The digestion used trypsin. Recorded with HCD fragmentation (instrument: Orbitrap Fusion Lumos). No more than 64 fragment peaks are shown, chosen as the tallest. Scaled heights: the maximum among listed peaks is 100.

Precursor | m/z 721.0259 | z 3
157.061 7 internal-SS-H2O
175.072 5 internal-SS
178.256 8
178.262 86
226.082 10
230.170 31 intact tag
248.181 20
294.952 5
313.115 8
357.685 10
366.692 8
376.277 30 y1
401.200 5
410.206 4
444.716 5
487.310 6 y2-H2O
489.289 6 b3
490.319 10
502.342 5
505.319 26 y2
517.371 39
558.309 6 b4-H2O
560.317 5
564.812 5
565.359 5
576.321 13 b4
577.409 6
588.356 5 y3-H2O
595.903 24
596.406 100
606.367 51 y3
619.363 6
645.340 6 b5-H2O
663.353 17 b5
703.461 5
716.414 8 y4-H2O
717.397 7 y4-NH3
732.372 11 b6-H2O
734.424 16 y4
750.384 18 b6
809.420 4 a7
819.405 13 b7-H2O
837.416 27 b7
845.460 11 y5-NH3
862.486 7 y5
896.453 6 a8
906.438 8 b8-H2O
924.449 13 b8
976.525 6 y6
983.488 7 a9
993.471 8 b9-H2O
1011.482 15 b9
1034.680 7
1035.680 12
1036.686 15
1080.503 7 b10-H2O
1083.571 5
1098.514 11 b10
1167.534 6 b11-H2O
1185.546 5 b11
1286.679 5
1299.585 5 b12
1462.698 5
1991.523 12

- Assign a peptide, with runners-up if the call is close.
  (tmt)-ASTSSSSSSSSNQQTEK(tmt), almost certain

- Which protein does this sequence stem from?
  E2 ubiquitin-conjugating enzyme (LOC100767156, A0A8C2QCM6), residues 8 to 24.